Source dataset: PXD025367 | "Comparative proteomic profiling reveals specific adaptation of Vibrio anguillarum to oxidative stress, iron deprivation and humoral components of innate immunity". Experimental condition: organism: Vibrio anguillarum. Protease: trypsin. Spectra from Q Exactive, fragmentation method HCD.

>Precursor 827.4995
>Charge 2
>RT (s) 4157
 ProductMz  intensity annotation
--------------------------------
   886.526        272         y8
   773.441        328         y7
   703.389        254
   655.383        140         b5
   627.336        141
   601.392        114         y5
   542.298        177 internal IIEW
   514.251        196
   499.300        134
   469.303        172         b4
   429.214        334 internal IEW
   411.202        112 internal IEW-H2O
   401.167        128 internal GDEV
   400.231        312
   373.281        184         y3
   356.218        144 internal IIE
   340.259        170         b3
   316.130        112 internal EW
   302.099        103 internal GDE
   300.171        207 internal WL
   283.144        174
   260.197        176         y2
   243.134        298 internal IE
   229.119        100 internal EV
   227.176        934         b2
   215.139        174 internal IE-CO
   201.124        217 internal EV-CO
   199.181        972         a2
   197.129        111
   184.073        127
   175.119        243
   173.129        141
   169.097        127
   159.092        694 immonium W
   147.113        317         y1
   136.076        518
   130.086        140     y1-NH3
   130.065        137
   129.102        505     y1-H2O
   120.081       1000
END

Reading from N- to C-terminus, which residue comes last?
K, that is, lysine.

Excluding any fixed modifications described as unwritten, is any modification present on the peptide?
No, there is none to report.

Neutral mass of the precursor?
The calculation (m/z − 1.00728) × 2 returns 1652.984 Da.

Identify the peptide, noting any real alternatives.
1) LIIEWLLGDEVLLK (99%)

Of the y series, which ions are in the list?
y1, y2, y3, y5, y7 and y8.

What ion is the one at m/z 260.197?
The peak at m/z 260.197 comes from y2, that is, the last 2 residues (LK), charge 1+.

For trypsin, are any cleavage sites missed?
Missed cleavages: none.